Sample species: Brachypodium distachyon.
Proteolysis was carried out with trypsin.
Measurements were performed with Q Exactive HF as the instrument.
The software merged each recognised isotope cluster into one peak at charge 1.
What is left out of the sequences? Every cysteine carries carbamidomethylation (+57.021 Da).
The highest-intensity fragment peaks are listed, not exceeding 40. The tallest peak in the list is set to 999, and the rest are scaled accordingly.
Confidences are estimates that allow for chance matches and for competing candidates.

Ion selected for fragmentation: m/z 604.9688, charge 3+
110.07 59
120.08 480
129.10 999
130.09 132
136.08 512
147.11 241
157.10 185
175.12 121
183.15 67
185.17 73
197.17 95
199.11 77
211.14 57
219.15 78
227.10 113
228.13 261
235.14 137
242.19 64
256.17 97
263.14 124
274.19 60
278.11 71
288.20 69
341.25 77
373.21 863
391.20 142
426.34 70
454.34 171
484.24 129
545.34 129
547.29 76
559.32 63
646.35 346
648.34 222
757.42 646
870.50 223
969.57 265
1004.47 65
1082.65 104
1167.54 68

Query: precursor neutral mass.
Evaluating 3 × (m/z − 1.00728) gives 1811.885 Da.

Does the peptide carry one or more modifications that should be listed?
The answer is no.

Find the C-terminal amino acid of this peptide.
K, that is, lysine.

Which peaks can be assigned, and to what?
y1+ +K (147.11); y3+ +PE (373.21); y5+ +FQ (648.34); y8+ +NNQ (1004.47); y9+ +Y (1167.54); b2+ +GV (157.10); b3+ +V (256.17); b5+ +QY (547.29); b6+ +V (646.35); y1-NH3+ (130.09); y4-NH3+ (484.24); a2+ (129.10); int. PE-CO (199.11); int. PE (227.10); int. VQ (228.13); int. YV-CO (235.14); int. YV (263.14); int. YN (278.11); int. VQY (391.20); immonium F (120.08); immonium Y (136.08)

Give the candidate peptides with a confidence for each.
GVVQYVYNNQFQPEK
ID confidence: very strong

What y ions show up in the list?
y1, y3, y5, y8 and y9.

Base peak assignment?
It is a2+ at m/z 129.10: the first 2 residues (GV), charge 1+, minus CO.

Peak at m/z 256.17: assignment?
The peak at m/z 256.17 is b3+: the first 3 residues (GVV), charge 1+.

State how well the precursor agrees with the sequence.
The calculated m/z comes out at 604.9687, for an error of +0.2 ppm.